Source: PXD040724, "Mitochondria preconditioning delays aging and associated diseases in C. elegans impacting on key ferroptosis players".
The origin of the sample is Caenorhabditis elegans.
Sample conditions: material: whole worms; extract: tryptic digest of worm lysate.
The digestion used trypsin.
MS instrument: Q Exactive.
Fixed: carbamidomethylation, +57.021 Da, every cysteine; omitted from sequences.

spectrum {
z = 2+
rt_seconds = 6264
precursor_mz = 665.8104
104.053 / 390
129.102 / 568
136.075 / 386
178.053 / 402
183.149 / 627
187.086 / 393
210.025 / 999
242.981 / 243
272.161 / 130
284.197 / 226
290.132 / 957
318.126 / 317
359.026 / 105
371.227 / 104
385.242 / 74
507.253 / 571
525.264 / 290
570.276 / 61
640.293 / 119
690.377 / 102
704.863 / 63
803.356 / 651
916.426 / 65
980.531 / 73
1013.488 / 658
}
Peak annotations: y5 = 525.264 | y6 = 640.293 | y7 = 803.356 | y8 = 916.426 | y9 = 1013.488 | y9^2+ = 507.253 | b2 = 318.126 | y1-H2O = 129.102 | a2 = 290.132 | M immonium = 104.053 | Y immonium = 136.075
Rank 1: MWPIYDGTGYK
Posterior probability: 99%
Mods: none | Calculated mass: 1329.6064 Da | Explained intensity: 58% | Bonds covered: 5 of 10 | Taxon: Caenorhabditis elegans | Precursor neutral mass: 1329.606 Da | Order not shown by the fragments: M1-W2, G7-K11